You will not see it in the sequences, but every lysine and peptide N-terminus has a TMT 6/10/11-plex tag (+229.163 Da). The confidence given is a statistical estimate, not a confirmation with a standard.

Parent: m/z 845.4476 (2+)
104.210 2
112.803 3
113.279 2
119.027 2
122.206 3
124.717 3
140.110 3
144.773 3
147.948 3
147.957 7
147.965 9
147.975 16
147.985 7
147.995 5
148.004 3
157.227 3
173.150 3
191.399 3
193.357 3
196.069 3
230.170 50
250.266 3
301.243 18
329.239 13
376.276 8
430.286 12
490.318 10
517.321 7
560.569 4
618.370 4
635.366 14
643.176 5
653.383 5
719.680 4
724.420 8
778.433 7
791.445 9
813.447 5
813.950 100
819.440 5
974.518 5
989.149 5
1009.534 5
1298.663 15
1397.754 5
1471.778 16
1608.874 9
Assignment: VTSTSNM[+15.9949]AYNK (near certain, 99%)
Modifications: oxidation on M7 | Theoretical neutral mass: 1688.8809 Da | Precursor mass error: -0.2 ppm | Explained intensity: 35% | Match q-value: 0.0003 | From protein: PDZ and LIM domain 5 (PDLIM5, A0A8C0T5B6) | Observed mass: 1688.881 Da | Order not fixed by the main ion series: S5-N6
Annotated peaks:
104.210 2 ?
112.803 3 ?
113.279 2 ?
119.027 2 ?
122.206 3 ?
124.717 3 ?
140.110 3 ?
144.773 3 ?
147.948 3 ?
147.957 7 ?
147.965 9 ?
147.975 16 ?
147.985 7 ?
147.995 5 ?
148.004 3 ?
157.227 3 ?
173.150 3 ?
191.399 3 ?
193.357 3 ?
196.069 3 ?
230.170 50 tag ion
250.266 3 ?
301.243 18 a1
329.239 13 b1
376.276 8 y1
430.286 12 b2
490.318 10 y2
517.321 7 b3
560.569 4 ?
618.370 4 b4
635.366 14 ?
643.176 5 ?
653.383 5 y3
719.680 4 ?
724.420 8 y4
778.433 7 ?
791.445 9 a6
813.447 5 precursor-64^2
813.950 100 ?
819.440 5 b6
974.518 5 ?
989.149 5 ?
1009.534 5 ?
1298.663 15 ?
1397.754 5 ?
1471.778 16 ?
1608.874 9 ?

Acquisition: Taxon: Canis lupus familiaris. Recorded for this sample: strain: MDCK-II. Proteins were digested with trypsin. The peptides were measured on Orbitrap Fusion Lumos.